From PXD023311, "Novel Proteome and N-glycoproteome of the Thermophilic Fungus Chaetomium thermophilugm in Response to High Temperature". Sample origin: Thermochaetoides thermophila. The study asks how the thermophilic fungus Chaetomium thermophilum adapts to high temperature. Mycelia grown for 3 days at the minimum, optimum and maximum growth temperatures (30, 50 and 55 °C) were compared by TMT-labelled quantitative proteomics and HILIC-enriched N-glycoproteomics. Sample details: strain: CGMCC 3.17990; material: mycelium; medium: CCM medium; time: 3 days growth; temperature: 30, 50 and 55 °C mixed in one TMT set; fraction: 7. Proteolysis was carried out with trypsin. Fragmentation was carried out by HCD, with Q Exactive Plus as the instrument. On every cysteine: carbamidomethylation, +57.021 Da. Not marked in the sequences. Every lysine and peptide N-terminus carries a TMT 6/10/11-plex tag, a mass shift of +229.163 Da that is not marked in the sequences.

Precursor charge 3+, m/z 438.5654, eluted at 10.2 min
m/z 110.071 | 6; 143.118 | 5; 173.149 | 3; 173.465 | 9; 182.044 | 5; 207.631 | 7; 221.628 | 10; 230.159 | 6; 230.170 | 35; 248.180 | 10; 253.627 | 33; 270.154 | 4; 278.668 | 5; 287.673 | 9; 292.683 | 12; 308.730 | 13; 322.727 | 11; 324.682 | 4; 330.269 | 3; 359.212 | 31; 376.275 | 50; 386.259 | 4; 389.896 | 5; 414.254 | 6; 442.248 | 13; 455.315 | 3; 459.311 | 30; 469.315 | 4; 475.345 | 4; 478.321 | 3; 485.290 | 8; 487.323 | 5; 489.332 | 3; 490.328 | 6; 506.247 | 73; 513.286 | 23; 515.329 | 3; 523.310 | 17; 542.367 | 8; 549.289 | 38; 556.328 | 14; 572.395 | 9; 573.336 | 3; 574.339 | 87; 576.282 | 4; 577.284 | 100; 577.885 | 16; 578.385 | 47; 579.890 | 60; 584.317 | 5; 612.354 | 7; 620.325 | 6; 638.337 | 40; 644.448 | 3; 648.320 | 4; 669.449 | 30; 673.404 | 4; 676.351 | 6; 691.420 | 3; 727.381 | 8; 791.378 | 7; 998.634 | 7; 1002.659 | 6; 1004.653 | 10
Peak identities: 376.275 y1+ +K | 523.310 y2+ +M(+15.99) | 638.337 y3+ +D | 270.154 y5+++ +AV | 359.212 b1+ +E | 506.247 b2+ +M(+15.99) | 577.284 b3+ +A | 676.351 b4+ +V | 791.378 b5+ +D | 459.311 y2-CH4SO+ | 574.339 y3-CH4SO+ | 620.325 y3-H2O+ | 673.404 y4-CH4SO+ | 442.248 b2-CH4SO+ | 513.286 b3-CH4SO+ | 612.354 b4-CH4SO+ | 727.381 b5-CH4SO+ | 549.289 a3+ | 230.170 intact tag
Proposed sequence: EM(+15.99)AVDM(+15.99)K
Confidence in the match: 0.99
Mods: oxidation on M2 and oxidation on M6; Matched intensity: 57%; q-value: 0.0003; Organism: Chaetomium thermophilum; Precursor neutral mass: 1312.674 Da